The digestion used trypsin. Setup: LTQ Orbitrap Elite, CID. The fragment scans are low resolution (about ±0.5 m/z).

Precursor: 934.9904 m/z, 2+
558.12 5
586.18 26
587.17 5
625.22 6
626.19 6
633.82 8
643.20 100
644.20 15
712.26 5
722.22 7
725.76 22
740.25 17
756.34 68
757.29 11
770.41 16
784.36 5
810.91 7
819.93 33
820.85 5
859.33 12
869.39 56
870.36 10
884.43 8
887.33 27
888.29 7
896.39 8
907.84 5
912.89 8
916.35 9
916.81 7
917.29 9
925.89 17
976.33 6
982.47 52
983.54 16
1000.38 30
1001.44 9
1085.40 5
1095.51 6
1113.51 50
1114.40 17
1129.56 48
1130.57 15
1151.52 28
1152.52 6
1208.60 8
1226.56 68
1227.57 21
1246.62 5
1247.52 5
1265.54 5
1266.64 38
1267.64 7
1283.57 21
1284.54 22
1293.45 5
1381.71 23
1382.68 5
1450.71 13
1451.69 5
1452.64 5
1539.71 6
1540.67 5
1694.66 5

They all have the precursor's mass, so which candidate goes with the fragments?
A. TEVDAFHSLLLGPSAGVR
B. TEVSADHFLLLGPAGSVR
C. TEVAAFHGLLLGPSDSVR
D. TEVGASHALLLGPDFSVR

Answer: B
Matched b and y ion counts: 15 for A, 22 for B, 9 for C and 6 for D.

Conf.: 90%
Identified fragments: y6 at 586.18; y7 at 643.20; y8 at 756.34; y9 at 869.39; y10 at 982.47; y11 at 1129.56; y12 at 1266.64; y12^2 at 633.82; y13 at 1381.71; y14 at 1452.64; y15 at 1539.71; y15^2 at 770.41; y16^2 at 819.93; y17^2 at 884.43; b7 at 740.25; b8 at 887.33; b9 at 1000.38; b10 at 1113.51; b11 at 1226.56; b12 at 1283.57; b14 at 1451.69; b17 at 1694.66; y7-H2O at 625.22; y7-NH3 at 626.19; y16-H2O^2 at 810.91; b7-H2O at 722.22; b10-H2O at 1095.51; b11-H2O at 1208.60; b12-H2O at 1265.54; a7 at 712.26; a8 at 859.33; a10 at 1085.40; precursor-H2O^2 at 925.89; y6 isotope at 587.17; y7 isotope at 644.20; y8 isotope at 757.29; y9 isotope at 870.36; b8 isotope at 888.29; y10 isotope at 983.54; b9 isotope at 1001.44; b10 isotope at 1114.40; y11 isotope at 1130.57; b11 isotope at 1227.57; y12 isotope at 1267.64; y13 isotope at 1382.68; y15 isotope at 1540.67